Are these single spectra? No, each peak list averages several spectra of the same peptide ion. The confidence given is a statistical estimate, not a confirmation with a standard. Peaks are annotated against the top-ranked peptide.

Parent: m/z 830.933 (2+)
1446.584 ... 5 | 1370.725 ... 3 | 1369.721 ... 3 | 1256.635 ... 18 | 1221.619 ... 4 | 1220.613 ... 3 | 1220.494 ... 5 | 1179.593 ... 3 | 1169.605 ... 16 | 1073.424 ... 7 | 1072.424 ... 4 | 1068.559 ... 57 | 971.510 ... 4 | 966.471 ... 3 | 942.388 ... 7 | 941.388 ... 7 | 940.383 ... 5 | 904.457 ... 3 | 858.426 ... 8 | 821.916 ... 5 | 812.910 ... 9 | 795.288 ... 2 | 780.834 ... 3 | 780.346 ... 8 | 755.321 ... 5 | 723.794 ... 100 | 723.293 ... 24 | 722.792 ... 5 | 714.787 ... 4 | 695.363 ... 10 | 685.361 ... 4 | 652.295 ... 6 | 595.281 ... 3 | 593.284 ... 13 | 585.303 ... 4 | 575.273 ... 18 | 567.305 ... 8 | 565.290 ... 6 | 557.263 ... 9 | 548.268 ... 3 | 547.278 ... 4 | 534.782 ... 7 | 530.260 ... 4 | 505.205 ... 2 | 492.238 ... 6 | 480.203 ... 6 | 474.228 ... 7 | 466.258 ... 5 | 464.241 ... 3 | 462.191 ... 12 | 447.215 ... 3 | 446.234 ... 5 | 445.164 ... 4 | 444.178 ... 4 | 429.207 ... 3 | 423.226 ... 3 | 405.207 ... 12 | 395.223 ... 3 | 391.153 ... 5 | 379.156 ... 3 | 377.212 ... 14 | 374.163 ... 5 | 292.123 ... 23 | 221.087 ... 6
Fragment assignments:
ion	m/z
y_3	395.223
y_4	466.258
y_5	567.305
y_6	695.363
y_7	858.426
y_8	971.510
y_9	1068.559
y_9^2+	534.782
y_10	1169.605
y_10^2+	585.303
y_11	1256.635
y_12	1369.721
y_12^2+	685.361
b_2	221.087
b_3	292.123
b_4	405.207
b_5	492.238
b_6	593.284
b_9	966.471
y_3-H2O	377.212
b_5-H2O	474.228
b_6-H2O	575.273
a_5	464.241
a_6	565.290
precursor-H2O^2+	821.916
y_12 13C	1370.725
Leading candidate: YGALSTPLYQTATFK
ID confidence: almost certain, 99%
Elemental formula: C78H117N17O23
Monoisotopic mass: 1659.8508 Da
Intensity explained: 47%
Bonds covered: 11 of 14

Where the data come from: Species of origin: Zea mays. The technique used to fragment the peptides was CID.